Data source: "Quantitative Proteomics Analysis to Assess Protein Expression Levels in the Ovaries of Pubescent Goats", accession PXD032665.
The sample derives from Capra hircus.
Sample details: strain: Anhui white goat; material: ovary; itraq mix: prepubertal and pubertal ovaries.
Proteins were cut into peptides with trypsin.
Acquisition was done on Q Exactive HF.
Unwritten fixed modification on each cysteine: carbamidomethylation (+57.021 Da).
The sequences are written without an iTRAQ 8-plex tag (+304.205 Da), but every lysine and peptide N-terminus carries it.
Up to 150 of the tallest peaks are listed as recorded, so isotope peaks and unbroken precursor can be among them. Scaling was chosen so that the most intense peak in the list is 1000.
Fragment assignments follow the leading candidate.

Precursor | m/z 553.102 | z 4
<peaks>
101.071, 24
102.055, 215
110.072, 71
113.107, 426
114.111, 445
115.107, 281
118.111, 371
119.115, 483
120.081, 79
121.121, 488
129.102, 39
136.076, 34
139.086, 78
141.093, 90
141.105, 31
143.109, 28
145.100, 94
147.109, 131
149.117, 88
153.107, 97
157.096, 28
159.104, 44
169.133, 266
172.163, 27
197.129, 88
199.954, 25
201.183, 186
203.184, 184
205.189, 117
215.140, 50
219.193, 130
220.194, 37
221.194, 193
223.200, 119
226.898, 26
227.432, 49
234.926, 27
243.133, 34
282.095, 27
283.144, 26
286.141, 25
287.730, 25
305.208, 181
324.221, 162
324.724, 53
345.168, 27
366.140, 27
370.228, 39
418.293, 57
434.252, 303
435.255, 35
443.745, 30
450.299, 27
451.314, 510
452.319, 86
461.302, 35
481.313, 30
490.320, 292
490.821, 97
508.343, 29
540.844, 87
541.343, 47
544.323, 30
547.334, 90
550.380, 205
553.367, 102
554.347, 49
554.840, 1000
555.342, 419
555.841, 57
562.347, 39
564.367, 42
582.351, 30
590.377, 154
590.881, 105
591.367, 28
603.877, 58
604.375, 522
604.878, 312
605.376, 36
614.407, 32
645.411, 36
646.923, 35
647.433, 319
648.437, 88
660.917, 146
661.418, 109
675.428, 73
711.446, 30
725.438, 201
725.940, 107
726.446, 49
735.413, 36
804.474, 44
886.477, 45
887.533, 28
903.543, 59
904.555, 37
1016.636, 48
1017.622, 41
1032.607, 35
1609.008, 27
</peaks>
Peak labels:
ion	m/z
y1+ +K	451.314
y2+ +V	550.380
y3+ +P	647.433
y3++	324.221
b1+ +E	434.252
b2+ +I	547.334
b3++ +K	490.320
b4++ +E	554.840
b5++ +V	604.375
b6++ +I	660.917
b7++ +E	725.438
b3-H2O++	481.313
internal IE	243.133
internal KE	562.347
internal KEV	661.418
internal IKE	675.428
immonium E	102.055
cleaved tag	305.208
tag reporter	113.107
tag reporter	114.111
tag reporter	115.107
tag reporter	118.111
tag reporter	119.115
tag reporter	121.121
y3++ M+1	324.724
b1+ M+1	435.255
y1+ M+1	452.319
b3++ M+1	490.821
b4++ M+1	555.342
b4++ M+2	555.841
b5++ M+1	604.878
b5++ M+2	605.376
y3+ M+1	648.437
b7++ M+1	725.940
b7++ M+2	726.446
Possible sequences:
1. EIKEVIELPVK | 99%
Modified residues: only the fixed ones | Intensity explained: 67% | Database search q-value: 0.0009